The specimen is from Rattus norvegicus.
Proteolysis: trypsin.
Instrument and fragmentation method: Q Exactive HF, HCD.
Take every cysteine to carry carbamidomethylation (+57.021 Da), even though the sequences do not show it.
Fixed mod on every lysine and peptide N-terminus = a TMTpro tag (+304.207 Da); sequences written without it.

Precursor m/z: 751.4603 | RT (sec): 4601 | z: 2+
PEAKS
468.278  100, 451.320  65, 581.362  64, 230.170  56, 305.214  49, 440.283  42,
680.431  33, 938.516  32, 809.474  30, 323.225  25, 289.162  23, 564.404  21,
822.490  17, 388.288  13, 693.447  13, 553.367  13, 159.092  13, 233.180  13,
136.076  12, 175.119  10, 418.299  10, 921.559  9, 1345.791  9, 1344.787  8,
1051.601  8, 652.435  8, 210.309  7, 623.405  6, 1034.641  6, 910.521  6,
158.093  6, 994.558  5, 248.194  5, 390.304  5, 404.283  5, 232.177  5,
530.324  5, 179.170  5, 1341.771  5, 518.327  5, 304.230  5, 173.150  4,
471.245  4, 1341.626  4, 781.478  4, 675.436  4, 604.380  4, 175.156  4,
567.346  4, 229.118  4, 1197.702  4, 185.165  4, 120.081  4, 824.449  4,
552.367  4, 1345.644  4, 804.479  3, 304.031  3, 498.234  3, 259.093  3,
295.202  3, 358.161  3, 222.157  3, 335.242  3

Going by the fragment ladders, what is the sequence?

Neutral precursor mass: 1500.906 Da, from m/z 751.4603 at charge 2+.

y ladder as read from the C-terminus, with water plus a proton (19.018) as the base:
y1 451.320: +432.302 = K(+304.21)
y2 564.404: +113.084 = L/I
y3 693.447: +129.043 = E
y4 822.490: +129.043 = E
y5 921.559: +99.069 = V
y6 1034.641: +113.082 = L/I
From the final y ion to the whole peptide (MH+): 467.27 = Y with the terminal +304.21

b series, reading in from the N-terminus, initial value a proton (1.007):
b1 468.278: +467.271 = Y with the terminal +304.21
b2 581.362: +113.084 = L/I
b3 680.431: +99.069 = V
b4 809.474: +129.043 = E
b5 938.516: +129.042 = E
b6 1051.601: +113.085 = L/I
Final b -> MH+ less water: 432.30 = K(+304.21)

The sequence assigned to this spectrum is YLVEEIK, and its computed mass is 1500.905 Da. Note that the steps do not separate L from I.

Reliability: 0.99
Annotated peaks:
- 136.076: immonium Y
- 229.118: int(VE)
- 259.093: int(EE)
- 305.214: whole tag
- 358.161: int(VEE)
- 440.283: a1
- 451.320: y1
- 468.278: b1
- 471.245: int(LVEE)
- 553.367: a2
- 564.404: y2
- 581.362: b2
- 652.435: a3
- 675.436: y3-H2O
- 680.431: b3
- 693.447: y3
- 781.478: a4
- 804.479: y4-H2O
- 809.474: b4
- 822.490: y4
- 910.521: a5
- 921.559: y5
- 938.516: b5
- 1034.641: y6
- 1051.601: b6